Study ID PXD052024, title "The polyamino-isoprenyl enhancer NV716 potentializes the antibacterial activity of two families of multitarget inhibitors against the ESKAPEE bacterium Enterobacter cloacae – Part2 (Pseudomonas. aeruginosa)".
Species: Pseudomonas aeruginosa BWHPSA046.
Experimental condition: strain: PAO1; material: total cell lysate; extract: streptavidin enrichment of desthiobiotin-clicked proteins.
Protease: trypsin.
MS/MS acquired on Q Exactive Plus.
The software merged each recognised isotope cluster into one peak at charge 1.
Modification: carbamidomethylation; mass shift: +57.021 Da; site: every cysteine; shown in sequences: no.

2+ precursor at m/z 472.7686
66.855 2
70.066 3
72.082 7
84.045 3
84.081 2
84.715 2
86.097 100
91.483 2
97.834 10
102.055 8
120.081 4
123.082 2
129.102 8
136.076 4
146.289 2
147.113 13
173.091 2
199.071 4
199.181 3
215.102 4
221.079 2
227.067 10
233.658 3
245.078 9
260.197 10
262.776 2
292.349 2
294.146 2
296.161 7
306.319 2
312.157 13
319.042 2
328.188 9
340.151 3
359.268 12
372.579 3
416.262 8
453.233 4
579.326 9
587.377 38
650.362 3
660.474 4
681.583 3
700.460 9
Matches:
1) EDIIDVLK (99%)
PTMs: none; Formula: C42H73N9O15; Explained intensity: 70%; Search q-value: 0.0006; From protein: DNA-directed RNA polymerase subunit beta (rpoB, Q51561); Residues whose order the peaks leave open: E1-D2, I4-D5
Peak annotations:
ion	m/z
y1	147.113
y2	260.197
y3	359.268
y5	587.377
y6	700.460
b2	245.078
y1-H2O	129.102
b2-H2O	227.067
b3-H2O	340.151
b4-H2O	453.233
a1	102.055
internal-DV	215.102
internal-IDV	328.188
V immonium	72.082
E-H2O immonium	84.045
K-NH3 immonium	84.081
L/I immonium	86.097